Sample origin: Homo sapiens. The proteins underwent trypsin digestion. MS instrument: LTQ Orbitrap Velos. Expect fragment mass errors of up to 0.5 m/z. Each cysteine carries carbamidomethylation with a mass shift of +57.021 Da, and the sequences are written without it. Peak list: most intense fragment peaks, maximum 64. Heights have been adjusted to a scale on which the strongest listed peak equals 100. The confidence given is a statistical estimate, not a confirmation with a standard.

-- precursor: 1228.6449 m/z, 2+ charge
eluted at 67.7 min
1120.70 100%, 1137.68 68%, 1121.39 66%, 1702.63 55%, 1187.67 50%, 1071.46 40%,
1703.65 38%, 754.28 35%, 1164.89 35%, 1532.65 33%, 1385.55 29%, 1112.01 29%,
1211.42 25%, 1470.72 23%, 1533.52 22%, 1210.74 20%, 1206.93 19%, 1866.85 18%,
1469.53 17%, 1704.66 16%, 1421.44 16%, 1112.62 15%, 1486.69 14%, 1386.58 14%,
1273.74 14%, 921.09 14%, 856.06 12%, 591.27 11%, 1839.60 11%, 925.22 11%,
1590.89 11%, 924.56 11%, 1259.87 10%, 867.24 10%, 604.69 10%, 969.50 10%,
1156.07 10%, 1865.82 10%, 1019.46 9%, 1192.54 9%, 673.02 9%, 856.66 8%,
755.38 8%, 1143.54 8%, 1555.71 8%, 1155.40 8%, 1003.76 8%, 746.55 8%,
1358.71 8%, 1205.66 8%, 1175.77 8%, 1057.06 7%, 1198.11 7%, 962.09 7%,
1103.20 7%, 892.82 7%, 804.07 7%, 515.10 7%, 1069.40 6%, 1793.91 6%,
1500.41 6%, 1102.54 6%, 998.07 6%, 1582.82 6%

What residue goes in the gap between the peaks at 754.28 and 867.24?
The gap amounts to 112.96; the matching residue is leucine or isoleucine (L/I) at residue mass 113.08.

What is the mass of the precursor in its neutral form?
2455.275 Da; that is (m/z − 1.00728) times 2.

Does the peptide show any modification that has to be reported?
None to report.

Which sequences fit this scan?
TDAISEEKLREIFGLYGQTTGK (0.99)

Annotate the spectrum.
1120.70 -> y20²⁺ | 1702.63 -> b15 | 1071.46 -> y10 | 1703.65 -> b15 M+1 | 754.28 -> y7 | 1532.65 -> b13 | 1385.55 -> b12 | 1533.52 -> b13 M+1 | 1469.53 -> y13 | 1386.58 -> b12 M+1 | 856.06 -> y15²⁺ | 591.27 -> y6 | 867.24 -> y8 | 1865.82 -> b16 | 1019.46 -> y18-H2O²⁺ | 755.38 -> y7 M+1 | 1143.54 -> b10 | 1155.40 -> b21²⁺ | 962.09 -> b17²⁺ | 1582.82 -> y14

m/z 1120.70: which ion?
Assignment for m/z 1120.70: y20²⁺, i.e. the last 20 residues (AISEEKLREIFGLYGQTTGK), charge 2+.

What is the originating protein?
Small COPII coat GTPase SAR1A (SAR1A, Q9NR31), residues 139 to 160.

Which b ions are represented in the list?
b10, b12, b13, b15, b16, b17 and b21.